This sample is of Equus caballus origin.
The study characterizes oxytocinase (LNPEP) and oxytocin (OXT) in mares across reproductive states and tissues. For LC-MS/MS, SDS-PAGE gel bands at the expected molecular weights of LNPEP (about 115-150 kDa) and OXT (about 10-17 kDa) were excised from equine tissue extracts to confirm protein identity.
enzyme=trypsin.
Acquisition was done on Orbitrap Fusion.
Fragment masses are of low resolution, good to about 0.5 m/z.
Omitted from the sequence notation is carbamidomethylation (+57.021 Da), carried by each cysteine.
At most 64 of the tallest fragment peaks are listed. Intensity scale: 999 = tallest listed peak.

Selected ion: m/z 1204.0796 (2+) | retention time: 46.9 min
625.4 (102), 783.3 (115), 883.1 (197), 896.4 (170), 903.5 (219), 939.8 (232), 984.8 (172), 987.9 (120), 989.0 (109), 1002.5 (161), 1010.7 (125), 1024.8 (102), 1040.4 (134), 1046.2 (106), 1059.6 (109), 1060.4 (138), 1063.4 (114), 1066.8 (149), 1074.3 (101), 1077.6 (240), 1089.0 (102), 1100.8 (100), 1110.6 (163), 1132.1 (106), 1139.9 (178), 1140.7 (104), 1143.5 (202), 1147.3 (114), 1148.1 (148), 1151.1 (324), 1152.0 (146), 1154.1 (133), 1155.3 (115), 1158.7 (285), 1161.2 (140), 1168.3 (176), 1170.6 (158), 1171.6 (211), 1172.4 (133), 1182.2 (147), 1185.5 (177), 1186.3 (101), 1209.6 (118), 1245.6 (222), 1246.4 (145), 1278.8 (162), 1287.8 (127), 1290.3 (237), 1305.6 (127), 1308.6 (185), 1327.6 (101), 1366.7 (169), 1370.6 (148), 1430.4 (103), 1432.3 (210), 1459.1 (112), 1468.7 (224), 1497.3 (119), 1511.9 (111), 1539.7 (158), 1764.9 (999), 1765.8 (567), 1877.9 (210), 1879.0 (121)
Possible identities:
1) ETVTVLPGAAYFSSDESFAM[Oxidation]IR, probability 90%
Mods: oxidation on M20 | Formula: C107H163N25O36S | Monoisotopic mass: 2406.1413 Da | Intensity explained: 33% | Backbone bonds with an ion: 8 of 21 | Measured neutral mass: 2406.145 Da
Labelled peaks: 984.8 y8, 1158.7 y10 +SS, 1305.6 y11 +F, 1468.7 y12 +Y, 1539.7 y13 +A, 1764.9 y16 +PGA, 883.1 y16++, 1877.9 y17 +L, 1139.9 y21++, 1287.8 y11-H2O, 625.4 b6-H2O, 939.8 b10 or y17++, 1765.8 y16 isotope, 1879.0 y17 isotope